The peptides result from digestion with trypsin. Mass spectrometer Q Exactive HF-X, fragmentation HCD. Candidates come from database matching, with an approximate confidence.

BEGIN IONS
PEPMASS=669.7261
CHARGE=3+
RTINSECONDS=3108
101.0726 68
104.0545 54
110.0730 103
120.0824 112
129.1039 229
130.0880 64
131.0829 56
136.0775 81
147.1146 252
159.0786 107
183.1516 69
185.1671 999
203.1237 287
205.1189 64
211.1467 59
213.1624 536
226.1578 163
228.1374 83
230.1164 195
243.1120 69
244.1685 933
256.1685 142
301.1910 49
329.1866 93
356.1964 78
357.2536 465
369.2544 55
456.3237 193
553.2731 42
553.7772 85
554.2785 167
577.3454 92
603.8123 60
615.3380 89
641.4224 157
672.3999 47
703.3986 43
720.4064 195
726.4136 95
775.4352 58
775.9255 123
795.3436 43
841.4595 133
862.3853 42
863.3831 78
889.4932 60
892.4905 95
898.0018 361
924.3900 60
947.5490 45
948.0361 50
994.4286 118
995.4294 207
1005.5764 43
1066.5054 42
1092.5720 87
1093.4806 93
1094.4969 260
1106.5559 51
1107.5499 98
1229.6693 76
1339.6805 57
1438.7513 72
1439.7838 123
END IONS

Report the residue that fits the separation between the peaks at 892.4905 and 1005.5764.
The residue matching the gap of 113.0859 is leucine or isoleucine (L/I), residue mass 113.0841.

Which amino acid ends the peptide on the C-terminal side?
It is lysine (K).

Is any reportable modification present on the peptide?
The answer is no.

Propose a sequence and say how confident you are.
LVLNQPIHSLGYTDVPLK (fairly confident)

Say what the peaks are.
101.07 immonium Q
110.07 immonium H
129.10 y1-H2O
130.09 y1-NH3
136.08 immonium Y
147.11 y1
183.15 internal-PI-CO
185.17 a2
211.15 internal-PI
213.16 b2
228.14 internal-LN
243.11 internal-NQ
356.20 internal-LNQ
357.25 y3
456.32 y4
615.34 y11++
672.40 y6
720.41 y13++
775.44 y14-H2O++
775.93 y14-NH3++
841.46 y15++
889.49 y16-NH3++
892.49 y8
898.00 y16++
1005.58 y9
1229.67 y11

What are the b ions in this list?
b2.

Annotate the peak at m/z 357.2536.
Ion y3 is the peak at m/z 357.2536: the last 3 residues (PLK), charge 1+.

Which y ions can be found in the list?
y1, y3, y4, y6, y8, y9, y11, y13, y15 and y16.